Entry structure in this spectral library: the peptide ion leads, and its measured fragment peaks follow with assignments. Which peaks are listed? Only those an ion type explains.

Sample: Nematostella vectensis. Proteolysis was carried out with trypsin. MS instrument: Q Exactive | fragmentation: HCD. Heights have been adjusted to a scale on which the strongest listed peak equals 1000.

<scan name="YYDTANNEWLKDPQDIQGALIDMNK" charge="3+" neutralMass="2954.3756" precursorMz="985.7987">
<mass_to_charge>217.082 226.118 242.149 244.092 244.129 261.155 299.139 299.170 327.134 341.145 358.134 392.196 430.169 442.161 456.173 507.223 543.203 543.290 544.214 582.289 620.306 721.869 733.392 804.431 843.429 861.449 899.972 927.401 972.487 989.507 993.011 1102.592 1171.577 1207.101 1217.619 1257.625 1270.531 1315.134 1315.630 1425.704 1442.730 1496.637 1513.659 1557.758 1685.850</mass_to_charge>
<intensity>92 202 109 82 112 209 1000 73 234 320 73 348 72 229 127 577 95 87 66 83 272 250 271 160 285 750 105 101 379 375 88 262 102 91 224 108 68 159 306 82 403 71 225 160 70</intensity>
<ann>"int DT" "int PQ" "int IQ" "int NE" "y2-NH3" "y2" "a2" "int IQG" "b2" "int DPQ" "int NNE" "y3" "int NEW" "b3" "int DPQD" "y4" "b4" "y10-NH3(2+)" "int NNEW" "int PQDIQ" "y5" "y13(2+)" "y6" "y7" "y15(2+)" "y8" "y16(2+)" "b15(2+)" "y9-NH3" "y9" "y17(2+)" "y10" "y20(2+)" "y21(2+)" "y11" "y22(2+)" "b10" "y23(2+)" "y23(2+) iso1" "y13-NH3" "y13" "b12-NH3" "b12" "y14" "y15"</ann>
</scan>
Match confidence: 0.99

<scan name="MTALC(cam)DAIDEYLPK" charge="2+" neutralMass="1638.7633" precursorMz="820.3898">
<mass_to_charge>129.102 130.086 133.043 136.076 147.113 157.134 173.092 183.149 185.128 201.123 205.100 211.144 215.085 226.154 229.118 233.096 244.165 274.122 276.065 286.122 304.132 347.101 357.249 389.220 408.141 417.216 460.186 520.310 649.354 764.383 877.470 948.502 1063.529 1223.561 1336.645</mass_to_charge>
<intensity>432 126 172 306 209 156 120 116 118 177 267 110 540 181 86 258 870 93 112 1000 521 140 152 168 74 92 94 102 106 208 155 171 292 501 145</intensity>
<ann>"y1-H2O" "y1-NH3" "immonium C(cam)" "immonium Y" "y1" "int AL-CO" "int TA" "int LP-CO" "int AL" "int ID-CO" "a2" "int LP" "b2-H2O" "y2-H2O" "int ID" "b2" "y2" "int LC(cam)" "int C(cam)D" "b3-H2O" "b3" "int C(cam)DA" "y3" "a4" "int DEY" "b4" "int ALC(cam)D" "y4" "y5" "y6" "y7" "y8" "y9" "y10" "y11"</ann>
</scan>
Match confidence: 0.99

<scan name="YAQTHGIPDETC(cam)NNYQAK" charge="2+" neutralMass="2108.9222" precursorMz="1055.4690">
<mass_to_charge>147.113 195.088 207.113 211.119 218.150 239.113 296.135 308.171 328.198 329.182 346.209 363.165 409.219 446.201 464.211 509.274 573.278 583.261 601.273 623.321 630.296 640.281 641.271 658.295 737.360 743.381 753.365 771.375 792.818 823.861 874.379 897.391 929.921 983.456 998.440 1046.970 1112.502 1127.483 1322.536 1339.557 1452.630 1487.620 1509.667 1601.647 1646.716 1747.735</mass_to_charge>
<intensity>41 83 32 23 108 62 87 64 97 95 98 75 86 60 36 102 109 83 138 33 39 79 27 481 32 270 103 773 27 70 87 30 28 66 74 109 31 124 110 1000 34 38 206 36 66 24</intensity>
<ann>"y1" "int HG" "a2" "int TH-CO" "y2" "int TH" "int THG" "int HGI" "y3-H2O" "y3-NH3" "y3" "b3" "int THGI" "b4-H2O" "b4" "y4" "a5" "b5-H2O" "b5" "y5" "a6" "b6-H2O" "b6-NH3" "b6" "y6" "a7" "b7-H2O" "b7" "b14-NH3(2+)" "y14(2+)" "y15(2+)" "y7" "y16-NH3(2+)" "b9" "y8" "prec-NH3(2+)" "b10" "y9" "y11-NH3" "y11" "y12" "b13" "y13" "b14" "y14" "b15-NH3"</ann>
</scan>
Match confidence: 0.99

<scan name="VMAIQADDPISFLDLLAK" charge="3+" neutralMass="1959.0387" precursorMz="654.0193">
<mass_to_charge>147.113 157.134 183.149 185.128 203.121 207.113 211.144 218.150 231.116 235.107 242.150 298.176 302.153 313.186 331.234 342.202 376.186 387.242 415.238 430.158 444.319 463.220 559.346 672.429 819.498 826.372 844.385 906.528 941.437 1019.611 1116.667</mass_to_charge>
<intensity>146 87 218 66 380 204 59 159 335 99 224 63 342 106 142 112 63 99 106 180 134 139 287 357 233 69 354 1000 59 84 96</intensity>
<ann>"y1" "int AI-CO" "int PI-CO" "int AI" "a2" "int SF-CO" "int PI" "y2" "b2" "int SF" "int IQ" "int PIS" "b3" "int AIQ" "y3" "int LDL" "int FLD" "a4" "b4" "int QADD" "y4" "int SFLD" "y5" "y6" "y7" "b8-H2O" "b8" "y8" "b9" "y9" "y10"</ann>
</scan>
Match confidence: 0.99

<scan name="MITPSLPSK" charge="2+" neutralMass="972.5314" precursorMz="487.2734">
<mass_to_charge>70.066 74.061 84.081 86.097 104.053 129.102 130.086 147.113 171.113 173.129 185.092 199.108 201.124 215.138 217.137 234.145 245.132 313.186 314.687 331.197 346.178 356.204 365.212 399.224 412.747 444.279 478.263 531.314 628.367 711.400 729.414 842.495</mass_to_charge>
<intensity>133 74 60 452 280 128 13 98 39 15 40 38 18 81 1000 45 287 49 137 458 88 50 48 13 17 22 15 65 352 38 296 18</intensity>
<ann>"immonium P" "immonium T" "immonium K-NH3" "immonium L/I" "immonium M" "y1-H2O" "y1-NH3" "y1" "int TP-CO" "int SL-CO" "int PS" "int TP" "int SL" "int IT" "a2" "y2" "b2" "y3-H2O" "y6(2+)" "y3" "b3" "y7-H2O(2+)" "y7(2+)" "int ITPS" "y8-H2O(2+)" "y4" "prec-H2O(2+)" "y5" "y6" "y7-H2O" "y7" "y8"</ann>
</scan>
Match confidence: 0.99

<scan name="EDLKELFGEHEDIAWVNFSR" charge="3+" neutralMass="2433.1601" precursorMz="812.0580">
<mass_to_charge>175.119 245.077 523.261 599.792 687.334 712.818 721.825 806.056 806.388 879.449 974.965 992.530 1039.005 1107.560 1181.551 1236.602</mass_to_charge>
<intensity>505 358 476 344 458 324 611 456 749 1000 586 343 316 410 309 477</intensity>
<ann>"y1" "b2" "y4" "b10(2+)" "y11(2+)" "b12-H2O(2+)" "b12(2+)" "prec-H2O(3+)" "prec-NH3(3+)" "y7" "y16(2+)" "y8" "y17(2+)" "y9" "b10-NH3" "y10"</ann>
</scan>
Match confidence: 0.99